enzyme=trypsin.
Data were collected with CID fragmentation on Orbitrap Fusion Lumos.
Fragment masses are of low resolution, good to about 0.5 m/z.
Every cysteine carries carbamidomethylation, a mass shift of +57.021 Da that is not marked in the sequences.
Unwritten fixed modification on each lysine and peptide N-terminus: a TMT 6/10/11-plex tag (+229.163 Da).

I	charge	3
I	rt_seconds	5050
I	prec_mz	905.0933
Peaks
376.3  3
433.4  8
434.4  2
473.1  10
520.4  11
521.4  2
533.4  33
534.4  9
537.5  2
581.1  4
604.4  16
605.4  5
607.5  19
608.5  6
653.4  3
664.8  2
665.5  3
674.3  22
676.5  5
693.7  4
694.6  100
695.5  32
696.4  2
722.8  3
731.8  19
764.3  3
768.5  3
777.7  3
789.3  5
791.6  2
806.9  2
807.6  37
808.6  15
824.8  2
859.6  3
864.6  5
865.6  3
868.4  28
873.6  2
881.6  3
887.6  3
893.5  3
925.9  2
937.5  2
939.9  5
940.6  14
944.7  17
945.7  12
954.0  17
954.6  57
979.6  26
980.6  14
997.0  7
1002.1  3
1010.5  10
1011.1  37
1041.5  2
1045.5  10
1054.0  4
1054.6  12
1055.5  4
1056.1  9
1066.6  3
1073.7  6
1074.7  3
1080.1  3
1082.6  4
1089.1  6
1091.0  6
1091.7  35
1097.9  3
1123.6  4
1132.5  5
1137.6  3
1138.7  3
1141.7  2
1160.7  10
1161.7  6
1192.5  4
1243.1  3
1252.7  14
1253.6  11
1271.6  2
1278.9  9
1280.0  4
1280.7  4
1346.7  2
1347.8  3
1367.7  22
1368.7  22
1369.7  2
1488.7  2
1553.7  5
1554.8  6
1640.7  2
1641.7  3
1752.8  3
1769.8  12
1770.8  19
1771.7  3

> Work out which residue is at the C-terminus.
K (lysine).

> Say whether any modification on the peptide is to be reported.
Modifications to report: none.

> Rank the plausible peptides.
TSDAPYDSADDWSEHISSSGK - confident

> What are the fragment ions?
y5 694.6 | y6 807.6 | b3 533.4 | y5 M+1 695.5 | y14^2+ 868.4 | b7 979.6 | y10^2+ 674.3 | b11 1367.7 | b11 M+1 1368.7 | y4 607.5 | y11^2+ 731.8 | b15^2+ 954.0 | y7 944.7 | b4 604.4 | y6 M+1 808.6 | b10 1252.7 | b7 M+1 980.6 | b14 1769.8 | y7 M+1 945.7 | y3 520.4 | b10 M+1 1253.6 | y7^2+ 473.1 | b16^2+ 1010.5 | y9 1160.7 | b3 M+1 534.4 | y2 433.4 | y9 M+1 1161.7 | y4 M+1 608.5 | y18^2+ 1091.0 | y8 1073.7 | b6 864.6 | b12 1553.7 | y5-18 676.5 | b4 M+1 605.4 | b17^2+ 1054.0 | y1 376.3 | y8 M+1 1074.7 | b8 1066.6 | b9 1137.6 | b6 M+1 865.6 | b9 M+1 1138.7 | b12-18^2+ 768.5 | b13 M+1 1641.7 | b13 1640.7 | y3 M+1 521.4 | y8^2+ 537.5 | y10 1346.7 | y2 M+1 434.4

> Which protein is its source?
WW domain-containing adapter protein with coiled-coil (WAC, Q9BTA9), residues 124 to 144.

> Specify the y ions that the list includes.
y1, y2, y3, y4, y5, y6, y7, y8, y9, y10, y11, y14 and y18.